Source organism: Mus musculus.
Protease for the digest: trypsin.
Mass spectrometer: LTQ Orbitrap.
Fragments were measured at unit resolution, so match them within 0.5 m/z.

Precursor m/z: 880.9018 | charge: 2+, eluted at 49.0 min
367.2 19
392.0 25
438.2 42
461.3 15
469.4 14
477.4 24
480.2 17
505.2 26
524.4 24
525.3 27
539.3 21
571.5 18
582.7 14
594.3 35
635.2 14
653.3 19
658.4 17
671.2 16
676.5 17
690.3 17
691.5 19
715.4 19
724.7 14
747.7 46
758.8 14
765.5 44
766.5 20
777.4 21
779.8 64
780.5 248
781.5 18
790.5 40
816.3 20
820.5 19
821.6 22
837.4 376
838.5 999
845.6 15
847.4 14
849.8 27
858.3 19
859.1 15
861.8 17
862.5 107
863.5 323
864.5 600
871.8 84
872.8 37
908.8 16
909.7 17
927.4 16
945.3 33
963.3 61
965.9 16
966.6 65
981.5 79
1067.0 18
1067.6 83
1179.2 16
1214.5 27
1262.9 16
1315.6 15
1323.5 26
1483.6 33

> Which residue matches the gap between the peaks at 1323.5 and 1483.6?
For a gap of 160.1, the match is cysteine (C) with carbamidomethylation, with residue mass 160.0.

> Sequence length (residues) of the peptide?
The peptide is 16 residues long.

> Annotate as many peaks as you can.
438.2 is y3; 525.3 is y9-H2O 2+; 777.4 is b8-H2O; 780.5 is y6; 781.5 is y6 iso1; 871.8 is prec-H2O 2+; 963.3 is b10-H2O; 966.6 is y8; 981.5 is b10; 1067.6 is y9; 1214.5 is y10; 1323.5 is b13; 1483.6 is b14

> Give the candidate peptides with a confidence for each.
ASSVTTFTGEPNMC(+57.02)PR(+6.02), 99%

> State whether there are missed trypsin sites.
No missed sites.

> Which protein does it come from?
Cysteine-rich protein 2 (Crip2, Q9DCT8), residues 113 to 128.

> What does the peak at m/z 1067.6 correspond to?
m/z 1067.6 = y9; the last 9 residues (TGEPNMCPR), charge 1+.

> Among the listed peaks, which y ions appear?
y3, y6, y8, y9 and y10.